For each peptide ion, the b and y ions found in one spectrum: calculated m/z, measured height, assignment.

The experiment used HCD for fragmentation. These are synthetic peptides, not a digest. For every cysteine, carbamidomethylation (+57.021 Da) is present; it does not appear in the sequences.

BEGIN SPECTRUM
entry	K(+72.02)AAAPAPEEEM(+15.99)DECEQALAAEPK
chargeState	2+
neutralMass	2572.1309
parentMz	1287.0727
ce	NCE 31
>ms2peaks
147.113[10] [y1] 244.166[492] [y2]
272.160[278] [b2] 343.198[999] [b3]
373.208[53] [y3] 414.235[525] [b4]
444.245[120] [y4] 511.287[102] [b5]
515.282[177] [y5] 582.325[149] [b6]
607.274[12] [b11++] 628.366[83] [y6]
679.377[6] [b7] 680.806[4] [y12++]
699.404[59] [y7] 808.420[38] [b8]
827.462[15] [y8] 956.505[42] [y9]
1066.505[7] [b10] 1115.978[14] [y20++]
1116.535[2] [y10] 1746.683[2] [b15]
END SPECTRUM

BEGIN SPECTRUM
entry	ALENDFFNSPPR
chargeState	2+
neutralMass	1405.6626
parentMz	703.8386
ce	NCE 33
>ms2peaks
175.119[306] [y1] 185.128[674] [b2]
272.172[174] [y2] 314.171[92] [b3]
369.224[955] [y3] 428.214[16] [b4]
432.722[10] [y7++] 456.257[522] [y4]
543.241[75] [b5] 570.299[665] [y5]
668.320[11] [y11++] 690.309[19] [b6]
717.368[999] [y6] 837.378[20] [b7]
864.436[952] [y7] 979.463[597] [y8]
1093.506[985] [y9] 1222.549[806] [y10]
END SPECTRUM

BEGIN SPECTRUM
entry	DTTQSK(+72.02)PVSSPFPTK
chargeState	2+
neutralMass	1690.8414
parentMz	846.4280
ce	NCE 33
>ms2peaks
147.113[196] [y1] 217.082[308] [b2]
248.160[29] [y2] 318.130[24] [b3]
345.213[310] [y3] 446.188[26] [b4]
492.282[34] [y4] 533.220[33] [b5]
580.322[10] [y10++] 589.334[226] [y5]
676.366[108] [y6] 733.336[14] [b6]
763.398[164] [y7] 862.467[35] [y8]
959.520[999] [y9] 1159.636[194] [y10]
1246.668[220] [y11] 1347.643[7] [b12]
1444.695[12] [b13] 1475.774[11] [y13]
1545.743[33] [b14]
END SPECTRUM

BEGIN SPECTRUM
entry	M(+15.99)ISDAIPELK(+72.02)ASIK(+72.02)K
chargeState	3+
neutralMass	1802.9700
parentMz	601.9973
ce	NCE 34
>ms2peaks
147.113[409] [y1] 261.127[249] [b2]
347.229[813] [y2] 348.159[129] [b3]
409.753[140] [y6++] 460.313[158] [y3]
463.186[232] [b4] 466.295[76] [y7++]
534.223[999] [b5] 547.345[476] [y4]
579.342[446] [y9++] 618.382[881] [y5]
647.307[407] [b6] 772.432[82] [y13++]
818.498[524] [y6] 931.582[392] [y7]
1060.625[136] [y8] 1157.678[306] [y9]
END SPECTRUM

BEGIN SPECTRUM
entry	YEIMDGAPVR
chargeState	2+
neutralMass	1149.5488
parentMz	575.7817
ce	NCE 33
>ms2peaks
175.119[362] [y1] 274.187[68] [y2]
293.113[999] [b2] 371.240[155] [y3]
373.187[10] [y7++] 406.197[113] [b3]
442.277[45] [y4] 499.299[782] [y5]
537.238[6] [b4] 614.326[607] [y6]
745.366[962] [y7] 858.450[879] [y8]
987.493[148] [y9]
END SPECTRUM